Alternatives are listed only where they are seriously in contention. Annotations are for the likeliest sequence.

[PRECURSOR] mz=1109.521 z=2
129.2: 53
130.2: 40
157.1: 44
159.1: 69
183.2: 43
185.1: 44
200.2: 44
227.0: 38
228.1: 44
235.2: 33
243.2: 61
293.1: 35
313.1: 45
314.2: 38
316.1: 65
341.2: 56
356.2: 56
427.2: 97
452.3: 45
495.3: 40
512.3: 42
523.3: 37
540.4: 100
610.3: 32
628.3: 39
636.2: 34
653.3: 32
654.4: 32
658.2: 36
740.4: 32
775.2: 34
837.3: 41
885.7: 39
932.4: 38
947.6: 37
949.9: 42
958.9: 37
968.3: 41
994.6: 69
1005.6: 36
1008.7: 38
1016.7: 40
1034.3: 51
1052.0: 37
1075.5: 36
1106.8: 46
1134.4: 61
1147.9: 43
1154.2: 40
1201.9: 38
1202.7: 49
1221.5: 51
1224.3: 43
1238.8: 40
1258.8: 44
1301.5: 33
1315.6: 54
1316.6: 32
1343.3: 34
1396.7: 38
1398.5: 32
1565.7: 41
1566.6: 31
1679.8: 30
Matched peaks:
1315.6: y10
658.2: y10++
1565.7: y12
185.1: b2
313.1: b3
427.2: b4
540.4: b5
653.3: b6
740.4: b7
523.3: b5-NH3
157.1: a2
159.1: imm W
1316.6: y10 M+1
1566.6: y12 M+1
First choice: LAQNILSYLDMKSDEWEY
Estimated confidence: 0.90
Mods: none; Matched intensity: 25%; Bond coverage: 7 of 17; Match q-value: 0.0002; Protein's organism: Mus musculus; Neutral mass: 2217.027 Da; Stretches of unproven order: L1-A2, L9-Y18

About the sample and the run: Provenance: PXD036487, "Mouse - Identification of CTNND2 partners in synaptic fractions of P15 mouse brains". Species: Mus musculus. The study seeks binding partners of the synaptic protein CTNND2 (delta-catenin) in developing synapses. Synaptic membrane fractions from postnatal day 15 mouse brains were immunoprecipitated with an anti-CTNND2 antibody or control rabbit IgG, and the bound proteins were identified by LC-MS/MS. Sample conditions: strain: Swiss; material: brain synaptic membrane fraction; time: postnatal day 15. Protease used: trypsin. Setup: Orbitrap Fusion, HCD. Fragment m/z values are accurate only to about 0.5.